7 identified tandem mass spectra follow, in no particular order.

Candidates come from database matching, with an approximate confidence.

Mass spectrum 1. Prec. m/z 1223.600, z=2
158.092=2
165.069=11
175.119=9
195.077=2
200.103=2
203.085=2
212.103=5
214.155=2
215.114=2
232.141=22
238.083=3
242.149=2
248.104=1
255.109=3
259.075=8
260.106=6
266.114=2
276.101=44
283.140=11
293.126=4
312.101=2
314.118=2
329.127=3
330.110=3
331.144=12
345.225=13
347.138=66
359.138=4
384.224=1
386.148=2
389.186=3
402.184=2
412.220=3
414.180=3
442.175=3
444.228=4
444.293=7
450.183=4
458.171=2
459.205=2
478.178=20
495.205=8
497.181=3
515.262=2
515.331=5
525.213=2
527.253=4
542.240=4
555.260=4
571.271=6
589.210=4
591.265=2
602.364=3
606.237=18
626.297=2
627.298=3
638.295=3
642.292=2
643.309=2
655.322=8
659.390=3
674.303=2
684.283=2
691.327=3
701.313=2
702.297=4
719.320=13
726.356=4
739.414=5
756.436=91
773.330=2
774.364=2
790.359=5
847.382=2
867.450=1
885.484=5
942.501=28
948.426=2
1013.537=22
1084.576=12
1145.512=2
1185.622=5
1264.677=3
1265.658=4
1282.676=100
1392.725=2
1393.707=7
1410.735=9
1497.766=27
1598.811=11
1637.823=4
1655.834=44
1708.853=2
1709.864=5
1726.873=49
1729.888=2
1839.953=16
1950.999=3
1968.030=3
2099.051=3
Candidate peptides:
1. M[Oxidation]QAMQIAGTSQPTAAGEPGSAVIGR picked at isotope +1	high
Share of listed intensity explained: 89%
Fragment matches:
mz,ion
1282.68,y14
756.44,y8
347.14,b3
1726.87,y19
1655.83,y18
276.10,b2
942.50,y10
1497.77,y16
232.14,y2
1013.54,y11
478.18,b4
606.24,b5
1839.95,y20
719.32,b6
345.23,y3
331.14,int QAM
1084.58,y12
283.14,b3-CH4SO
1598.81,y17
1410.74,y15
175.12,y1
259.08,b2-NH3
655.32,b6-CH4SO
1393.71,y15-NH3
444.29,y4
260.11,int MQ
790.36,b7
212.10,b2-CH4SO
515.33,y5
885.48,y9
1185.62,y13
1709.86,y19-H2O 13C
739.41,y8-NH3
702.30,b6-NH3
1637.82,y18-H2O
450.18,a4
726.36,b7-CH4SO
542.24,b5-CH4SO
1265.66,y14-NH3
589.21,b5-NH3
444.23,int AMQI
2099.05,y22
1951.00,y21-NH3
691.33,a6
414.18,b4-CH4SO
330.11,b3-NH3
412.22,int PGSAV
329.13,b3-H2O
602.36,y6
659.39,y7
1968.03,y21
1708.85,y19-H2O
948.43,b9
459.21,int QAMQ
242.15,int QI
701.31,b6-H2O
200.10,int QA
773.33,b7-NH3
214.16,int QI-CO
1392.73,y15-H2O
215.11,y2-NH3
158.09,y1-NH3
203.09,int AM
847.38,b8
1145.51,b11-H2O
248.10,a2

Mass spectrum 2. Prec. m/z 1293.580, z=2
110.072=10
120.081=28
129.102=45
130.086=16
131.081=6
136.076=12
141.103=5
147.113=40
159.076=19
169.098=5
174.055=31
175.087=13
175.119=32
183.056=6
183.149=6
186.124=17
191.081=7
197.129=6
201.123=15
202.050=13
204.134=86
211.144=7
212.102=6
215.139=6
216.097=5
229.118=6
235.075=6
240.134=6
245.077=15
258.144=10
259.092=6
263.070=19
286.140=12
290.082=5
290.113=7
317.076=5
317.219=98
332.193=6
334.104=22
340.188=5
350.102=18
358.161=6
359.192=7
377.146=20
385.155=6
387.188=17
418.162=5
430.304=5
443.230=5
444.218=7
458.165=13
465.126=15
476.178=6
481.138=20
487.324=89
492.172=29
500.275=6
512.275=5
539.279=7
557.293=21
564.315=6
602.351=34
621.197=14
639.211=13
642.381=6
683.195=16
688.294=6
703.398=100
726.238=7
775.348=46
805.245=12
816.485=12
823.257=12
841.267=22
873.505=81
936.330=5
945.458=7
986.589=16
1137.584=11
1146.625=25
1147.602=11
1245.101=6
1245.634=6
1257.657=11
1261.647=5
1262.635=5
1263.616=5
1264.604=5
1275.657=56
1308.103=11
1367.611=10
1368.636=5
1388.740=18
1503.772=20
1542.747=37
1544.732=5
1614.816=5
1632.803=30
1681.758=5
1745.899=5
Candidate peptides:
1. SAW[Dioxidation]DM[Oxidation]SDIEDIEC[Carbamidomethyl]LGITDGILGK	fairly high
Share of listed intensity explained: 68%
Fragment matches:
mz,ion
703.40,y7
317.22,y3
487.32,y5
204.13,y2
873.51,y9
1275.66,y12
129.10,y1-H2O
147.11,y1
602.35,y6
1632.80,y15
492.17,b4
1146.63,y11
334.10,int W[Dioxidation]D
841.27,b7
481.14,int W[Dioxidation]DM[Oxidation]
1503.77,y14
377.15,b3
263.07,int DM[Oxidation]
159.08,b2
350.10,int DM[Oxidation]S
1388.74,y13
387.19,int GITD
186.12,y2-H2O
130.09,y1-NH3
986.59,y10
201.12,int DI-CO
465.13,int DM[Oxidation]SD
245.08,int ED
621.20,b5-H2O
639.21,b5
823.26,b7-H2O
816.49,y8
286.14,int DGI
1257.66,y12-H2O
290.11,int AW[Dioxidation]
726.24,b6
235.08,int M[Oxidation]S
358.16,int DIE
215.14,int IT
229.12,int DI
197.13,int IT-H2O
131.08,a2
1614.82,y15-H2O
1745.90,y16
290.08,int EC[Carbamidomethyl]
430.30,y4

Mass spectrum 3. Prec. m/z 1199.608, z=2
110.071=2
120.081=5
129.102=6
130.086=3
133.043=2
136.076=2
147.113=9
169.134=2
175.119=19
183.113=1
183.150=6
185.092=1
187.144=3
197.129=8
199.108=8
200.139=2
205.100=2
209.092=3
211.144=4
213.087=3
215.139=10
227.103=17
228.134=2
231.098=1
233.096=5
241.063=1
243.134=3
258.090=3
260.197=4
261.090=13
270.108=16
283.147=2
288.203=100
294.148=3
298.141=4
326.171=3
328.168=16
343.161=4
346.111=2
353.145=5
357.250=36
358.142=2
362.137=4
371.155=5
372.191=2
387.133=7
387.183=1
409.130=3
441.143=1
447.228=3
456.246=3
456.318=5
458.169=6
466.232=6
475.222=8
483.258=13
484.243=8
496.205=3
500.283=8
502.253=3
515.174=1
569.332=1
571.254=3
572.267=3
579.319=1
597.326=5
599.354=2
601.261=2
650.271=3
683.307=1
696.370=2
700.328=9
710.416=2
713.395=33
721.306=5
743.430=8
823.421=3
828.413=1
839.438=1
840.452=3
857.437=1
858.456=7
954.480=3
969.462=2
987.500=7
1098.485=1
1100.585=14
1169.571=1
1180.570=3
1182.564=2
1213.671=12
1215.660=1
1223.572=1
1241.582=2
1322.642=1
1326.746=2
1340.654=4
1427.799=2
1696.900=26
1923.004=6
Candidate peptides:
1. LTMEPEPGDTIILEDGTEVPLK picked at isotope +1	high
Share of listed intensity explained: 40%
Fragment matches:
mz,ion
357.25,y3
1696.90,y16
328.17,b3-H2O
270.11,int PGD
1100.59,y10
1213.67,y11
215.14,b2
147.11,y1
743.43,y7
484.24,int PGDTI
197.13,b2-H2O
475.22,b4
987.50,y9
858.46,y8
129.10,y1-H2O
1923.00,y18
456.32,y4
371.16,int PGDT
597.33,int PGDTII
260.20,y2
362.14,int TME
130.09,y1-NH3
187.14,a2
496.21,int PEPGD
840.45,y8-H2O
326.17,int EVP
447.23,a4
1427.80,y13
1326.75,y12
358.14,int MEP
683.31,b6-H2O

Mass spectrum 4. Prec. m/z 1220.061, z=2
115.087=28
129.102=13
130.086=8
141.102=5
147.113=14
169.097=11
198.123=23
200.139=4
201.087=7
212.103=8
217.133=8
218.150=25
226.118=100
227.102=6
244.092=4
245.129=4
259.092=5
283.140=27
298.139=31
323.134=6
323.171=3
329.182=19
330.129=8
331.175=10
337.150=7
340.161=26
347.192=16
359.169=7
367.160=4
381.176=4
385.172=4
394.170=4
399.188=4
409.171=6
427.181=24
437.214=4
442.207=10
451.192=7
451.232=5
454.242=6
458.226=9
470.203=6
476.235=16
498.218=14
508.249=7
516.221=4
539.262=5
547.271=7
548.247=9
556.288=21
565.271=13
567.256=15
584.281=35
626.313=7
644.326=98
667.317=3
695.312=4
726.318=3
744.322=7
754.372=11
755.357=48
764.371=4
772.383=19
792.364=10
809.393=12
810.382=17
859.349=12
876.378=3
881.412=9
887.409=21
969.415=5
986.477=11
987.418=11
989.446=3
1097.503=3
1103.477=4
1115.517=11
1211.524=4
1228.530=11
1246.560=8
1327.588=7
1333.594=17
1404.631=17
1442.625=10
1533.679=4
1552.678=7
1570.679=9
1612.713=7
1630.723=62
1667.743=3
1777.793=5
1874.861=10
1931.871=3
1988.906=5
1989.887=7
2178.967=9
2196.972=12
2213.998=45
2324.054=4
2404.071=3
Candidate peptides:
1. PQPQGGPFPEASMEVDQPAEEAK	high
Share of listed intensity explained: 76%
Fragment matches:
mz,ion
226.12,b2
644.33,y6
1630.72,y15
755.36,y7-NH3
2214.00,y21
584.28,int PQGGPF
298.14,int PEA
283.14,int PQG
340.16,int PQGG
218.15,y2
427.18,int PAEE
198.12,a2
887.41,y8
772.38,y7
329.18,y3-H2O
1404.63,y13
1333.59,y12
476.24,y4
347.19,y3
498.22,int PAEEA
147.11,y1
129.10,y1-H2O
565.27,b6
2196.97,y21-NH3
809.39,b8
986.48,y9
754.37,y7-H2O
169.10,int PA
1115.52,y10
792.36,b8-NH3
1874.86,y17
548.25,b6-NH3
458.23,y4-H2O
217.13,int PF-CO
1246.56,y11
330.13,int AEE
130.09,y1-NH3
212.10,int GGP
359.17,int GGPF
201.09,int EA
1612.71,y15-H2O
626.31,y6-H2O
508.25,b5
547.27,y5
227.10,int PE
451.23,b4
1777.79,y16
141.10,int PA-CO
259.09,int EE
1533.68,y14
244.09,int DQ
437.21,int PQGGP
200.14,y2-H2O
2324.05,y22-H2O
385.17,int PEAS
245.13,int PF
323.17,b3
1931.87,y18
1667.74,b16
1097.50,y10-H2O

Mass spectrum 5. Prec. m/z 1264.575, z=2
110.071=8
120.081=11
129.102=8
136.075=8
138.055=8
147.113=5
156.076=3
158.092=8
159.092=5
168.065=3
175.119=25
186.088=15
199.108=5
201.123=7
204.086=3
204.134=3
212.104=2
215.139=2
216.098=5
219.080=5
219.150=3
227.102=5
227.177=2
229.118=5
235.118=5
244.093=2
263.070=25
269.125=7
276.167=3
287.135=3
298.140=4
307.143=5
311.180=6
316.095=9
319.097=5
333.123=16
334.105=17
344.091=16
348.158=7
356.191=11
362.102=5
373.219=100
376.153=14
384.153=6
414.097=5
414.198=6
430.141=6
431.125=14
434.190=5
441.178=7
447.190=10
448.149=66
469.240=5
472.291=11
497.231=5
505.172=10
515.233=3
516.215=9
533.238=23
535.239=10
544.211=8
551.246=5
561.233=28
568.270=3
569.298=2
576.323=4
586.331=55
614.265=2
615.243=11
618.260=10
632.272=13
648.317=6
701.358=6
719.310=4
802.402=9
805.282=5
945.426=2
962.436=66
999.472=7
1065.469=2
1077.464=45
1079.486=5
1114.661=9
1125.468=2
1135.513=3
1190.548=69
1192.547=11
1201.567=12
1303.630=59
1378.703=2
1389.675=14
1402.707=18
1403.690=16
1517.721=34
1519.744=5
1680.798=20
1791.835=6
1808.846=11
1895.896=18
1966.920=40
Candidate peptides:
1. NAM[Oxidation]DIASQYDVILDC[Carbamidomethyl]TDNVPTR picked at isotope +1	high
Share of listed intensity explained: 76%
Fragment matches:
mz,ion
373.22,y3
1190.55,y10
962.44,y8
448.15,b4
1303.63,y11
586.33,y5
1077.46,y9
1966.92,y17
1517.72,y13
561.23,b5
263.07,int M[Oxidation]D
175.12,y1
533.24,a5
1680.80,y14
1895.90,y16
1402.71,y12
334.11,int AM[Oxidation]D
333.12,b3
186.09,b2
431.13,b4-NH3
376.15,int M[Oxidation]DI
632.27,b6
1808.85,y15
472.29,y4
615.24,b6-NH3
356.19,y3-NH3
447.19,int AM[Oxidation]DI
802.40,y7
316.10,b3-NH3
158.09,a2
544.21,b5-NH3
136.08,imm Y
201.12,int DI-CO
269.13,b3-CH4SO
701.36,y6
384.15,b4-CH4SO
1791.84,y15-NH3
430.14,b4-H2O
199.11,int PT
229.12,int DI
216.10,int SQ
219.08,int AM[Oxidation]
719.31,b7
276.17,y2
568.27,b6-CH4SO
287.14,int ASQ
614.27,b6-H2O
227.18,int IL
569.30,y5-NH3

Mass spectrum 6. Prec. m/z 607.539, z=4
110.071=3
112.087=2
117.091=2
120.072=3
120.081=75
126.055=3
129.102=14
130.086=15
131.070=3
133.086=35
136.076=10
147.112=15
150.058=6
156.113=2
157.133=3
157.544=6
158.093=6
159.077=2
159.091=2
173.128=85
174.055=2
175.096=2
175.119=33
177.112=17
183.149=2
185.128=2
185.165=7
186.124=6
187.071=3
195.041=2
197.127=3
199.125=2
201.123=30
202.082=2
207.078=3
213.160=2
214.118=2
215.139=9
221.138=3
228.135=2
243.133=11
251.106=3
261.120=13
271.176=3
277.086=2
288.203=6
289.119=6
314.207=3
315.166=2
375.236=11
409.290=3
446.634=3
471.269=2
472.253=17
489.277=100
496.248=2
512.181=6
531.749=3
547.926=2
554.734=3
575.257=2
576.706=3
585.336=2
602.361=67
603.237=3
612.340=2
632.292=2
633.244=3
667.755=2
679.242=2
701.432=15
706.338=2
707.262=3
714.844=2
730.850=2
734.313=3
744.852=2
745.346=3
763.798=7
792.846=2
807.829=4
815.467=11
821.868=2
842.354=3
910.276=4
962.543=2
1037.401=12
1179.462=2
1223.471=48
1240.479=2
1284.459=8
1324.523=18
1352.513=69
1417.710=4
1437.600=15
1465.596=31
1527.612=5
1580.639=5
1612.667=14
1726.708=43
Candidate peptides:
1. SLLEGGETPDADELFNVINSLR with a calcium ion in place of two protons (+37.947 Da); the site is not settled	fairly high
Fragment matches:
mz,ion
489.28,y4
173.13,a2
120.08,imm F
1352.51,b13
602.36,y5
1223.47,b12
1726.71,b16
175.12,y1
1465.60,b14
201.12,b2
1324.52,a13
472.25,y4-NH3
1437.60,a14
701.43,y6
1612.67,b15
1037.40,b10
815.47,y7
375.24,y3
243.13,int EL
215.14,int EL-CO
185.17,int VI-CO
158.09,y1-NH3
288.20,y2
186.12,int NV-CO
271.18,y2-NH3
314.21,b3
187.07,int GE
962.54,y8
585.34,y5-NH3
315.17,int INS
112.09,imm R-NH3
159.08,int GE-CO
471.27,y4-H2O
213.16,int VI
214.12,int NV
202.08,int NS
228.14,int IN

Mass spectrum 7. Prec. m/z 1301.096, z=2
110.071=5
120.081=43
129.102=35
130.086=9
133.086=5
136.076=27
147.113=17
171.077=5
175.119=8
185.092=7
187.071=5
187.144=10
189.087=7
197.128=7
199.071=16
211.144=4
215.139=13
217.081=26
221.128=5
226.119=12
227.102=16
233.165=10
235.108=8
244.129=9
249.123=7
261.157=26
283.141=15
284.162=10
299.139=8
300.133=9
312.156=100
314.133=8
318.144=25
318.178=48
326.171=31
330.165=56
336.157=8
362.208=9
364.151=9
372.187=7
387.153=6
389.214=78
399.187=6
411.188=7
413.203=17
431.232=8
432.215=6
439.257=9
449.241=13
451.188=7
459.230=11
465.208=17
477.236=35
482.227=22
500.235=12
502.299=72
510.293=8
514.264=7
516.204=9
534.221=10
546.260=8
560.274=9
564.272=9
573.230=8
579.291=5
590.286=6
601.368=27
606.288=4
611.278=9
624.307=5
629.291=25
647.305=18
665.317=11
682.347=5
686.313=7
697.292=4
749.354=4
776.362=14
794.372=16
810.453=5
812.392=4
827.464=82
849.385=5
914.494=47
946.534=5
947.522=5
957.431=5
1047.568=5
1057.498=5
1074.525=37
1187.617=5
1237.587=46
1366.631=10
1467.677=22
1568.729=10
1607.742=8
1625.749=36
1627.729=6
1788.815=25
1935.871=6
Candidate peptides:
1. DTLFSTFYGTTEYC[Carbamidomethyl]SPEVLAGNK picked at isotope +1	high
Share of listed intensity explained: 78%
Fragment matches:
mz,ion
312.16,b3-H2O
827.46,y8
389.21,y4
502.30,y5
330.17,b3
318.18,y3
914.49,y9
1237.59,y11
120.08,imm F
1074.53,y10
1625.75,y15
477.24,b4
129.10,y1-H2O
326.17,int PEV
136.08,imm Y
601.37,y6
217.08,b2
261.16,y2
1788.82,y16
318.14,int FST-H2O
1467.68,y13
647.31,b6-H2O
147.11,y1
413.20,int SPEV
794.37,b7-H2O
199.07,b2-H2O
227.10,int PE
776.36,y14-NH3 2+
215.14,int TL
449.24,a4
459.23,b4-H2O
665.32,b6
1366.63,y12
1568.73,y14
187.14,int TL-CO
362.21,int TLF
130.09,y1-NH3
564.27,b5
439.26,int PEVL
244.13,y2-NH3
336.16,int FST
1607.74,y15-H2O
314.13,int SPE
510.29,int PEVLA
235.11,int FS
546.26,b5-H2O
185.09,int SP
189.09,a2
249.12,int TF
197.13,int TL-H2O
372.19,y4-NH3
1935.87,y17
1057.50,y10-NH3
221.13,int TF-CO
957.43,b8-H2O

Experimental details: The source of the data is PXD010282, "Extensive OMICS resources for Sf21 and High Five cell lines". The study covers Spodoptera frugiperda and Trichoplusia ni. Proteolysis: trypsin. Fragments with a clear isotope pattern were recalculated as singly charged ions.